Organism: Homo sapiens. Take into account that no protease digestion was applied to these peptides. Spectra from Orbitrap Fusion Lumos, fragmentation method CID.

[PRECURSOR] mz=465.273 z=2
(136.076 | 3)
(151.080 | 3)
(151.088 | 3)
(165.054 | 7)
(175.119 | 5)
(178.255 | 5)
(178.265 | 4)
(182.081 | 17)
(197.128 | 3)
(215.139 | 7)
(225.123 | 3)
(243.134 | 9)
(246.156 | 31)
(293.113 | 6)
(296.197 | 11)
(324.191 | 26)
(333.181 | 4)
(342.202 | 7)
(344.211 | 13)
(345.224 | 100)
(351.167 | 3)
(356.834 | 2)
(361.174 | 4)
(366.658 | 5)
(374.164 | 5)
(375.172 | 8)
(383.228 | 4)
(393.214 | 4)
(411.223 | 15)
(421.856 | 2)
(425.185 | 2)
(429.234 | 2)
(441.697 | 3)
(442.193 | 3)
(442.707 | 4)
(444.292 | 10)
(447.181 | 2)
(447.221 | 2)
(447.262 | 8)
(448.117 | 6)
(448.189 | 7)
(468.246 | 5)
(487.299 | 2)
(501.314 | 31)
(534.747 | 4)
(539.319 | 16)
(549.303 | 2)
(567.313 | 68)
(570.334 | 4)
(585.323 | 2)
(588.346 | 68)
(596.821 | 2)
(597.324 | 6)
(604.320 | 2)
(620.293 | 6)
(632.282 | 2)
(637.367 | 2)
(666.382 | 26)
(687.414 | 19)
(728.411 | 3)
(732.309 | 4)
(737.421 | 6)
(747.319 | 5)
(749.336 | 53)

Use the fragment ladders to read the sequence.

Precursor (2+) at m/z 465.273: neutral mass 928.531 Da.

y ions: C-terminus first, starting mass water plus a proton (19.018):
y1 175.119: +156.101 = R
y2 246.156: +71.037 = A
y3 345.224: +99.068 = V
y4 444.292: +99.068 = V
y5 501.314: +57.022 = G
y6 588.346: +87.032 = S
y7 687.414: +99.068 = V
Last y ion to whole peptide (MH+): 242.12 = a gap consistent with E + L/I, or K + N

b ions in order from the N-terminus, measured from a proton (1.007):
b2 243.134: +242.127 = a gap consistent with E + L/I, or K + N
b3 342.202: +99.068 = V
b4 429.234: +87.032 = S
b 585.323: +156.089 = a gap consistent with R, or G + V
Delta mass, final b ion to full peptide (MH+ minus water): 326.21 = a gap (residues unknown)

Together the steps give <242.127>VSGVVAR, with each open stretch written as its mass.

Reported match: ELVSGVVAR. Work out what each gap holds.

242.127 Da is EL, whose residues add up to 242.127.
Peptide mass: 928.534 Da (calculated).

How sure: confident
Annotated peaks: 175.119 -> y1; 215.139 -> a2; 225.123 -> b2-H2O; 243.134 -> b2; 246.156 -> y2; 324.191 -> b3-H2O; 342.202 -> b3; 344.211 -> y7²⁺; 345.224 -> y3; 411.223 -> b4-H2O; 429.234 -> b4; 444.292 -> y4; 468.246 -> b5-H2O; 501.314 -> y5; 567.313 -> b6-H2O; 570.334 -> y6-H2O; 585.323 -> b6; 588.346 -> y6; 666.382 -> b7-H2O; 687.414 -> y7; 737.421 -> b8-H2O